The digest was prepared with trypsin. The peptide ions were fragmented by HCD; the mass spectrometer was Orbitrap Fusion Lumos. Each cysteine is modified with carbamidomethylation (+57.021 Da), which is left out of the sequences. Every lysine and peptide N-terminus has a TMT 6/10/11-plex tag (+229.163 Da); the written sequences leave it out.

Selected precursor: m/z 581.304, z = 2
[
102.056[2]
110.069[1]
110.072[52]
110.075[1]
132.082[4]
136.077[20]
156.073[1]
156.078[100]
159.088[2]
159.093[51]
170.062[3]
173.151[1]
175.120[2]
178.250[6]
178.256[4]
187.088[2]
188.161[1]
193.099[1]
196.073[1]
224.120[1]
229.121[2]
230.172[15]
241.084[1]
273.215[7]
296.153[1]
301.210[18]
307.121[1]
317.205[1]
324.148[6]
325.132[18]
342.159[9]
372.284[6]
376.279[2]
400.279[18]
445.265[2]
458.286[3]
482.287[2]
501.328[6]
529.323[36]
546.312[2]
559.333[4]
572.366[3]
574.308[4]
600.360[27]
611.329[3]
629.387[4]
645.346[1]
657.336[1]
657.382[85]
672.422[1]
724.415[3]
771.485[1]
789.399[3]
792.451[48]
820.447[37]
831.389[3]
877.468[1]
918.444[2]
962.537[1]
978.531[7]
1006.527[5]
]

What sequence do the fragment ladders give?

The uncharged mass of the precursor at m/z 581.304 (2+) is 1160.593 Da.

b series, read from the N-terminus, starting from a proton (1.007):
b1 301.210: +300.203 = A with the terminal +229.16
b2 400.279: +99.069 = V
b3 529.323: +129.044 = E
b4 600.360: +71.037 = A
b5 657.382: +57.022 = G
b6 820.447: +163.065 = Y
b7 1006.527: +186.080 = W
Remainder from the last b ion to MH+ minus water: 137.06 = H

AVEAGYWH, calculated mass 1160.582 Da, is the peptide that was matched.

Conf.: secure, 99%
Peak assignments:
y1	156.078
b5	657.382
imm(H)	110.072
imm(W)	159.093
a6	792.451
b6	820.447
b3	529.323
b4	600.360
imm(Y)	136.077
b2	400.279
b1	301.210
cleaved tag	230.172
y2	342.159
a7	978.531
a1	273.215
a2	372.284
y2-H2O	324.148
a3	501.328
b7	1006.527
a5	629.387
a4	572.366
imm(E)	102.056
internal-VE	229.121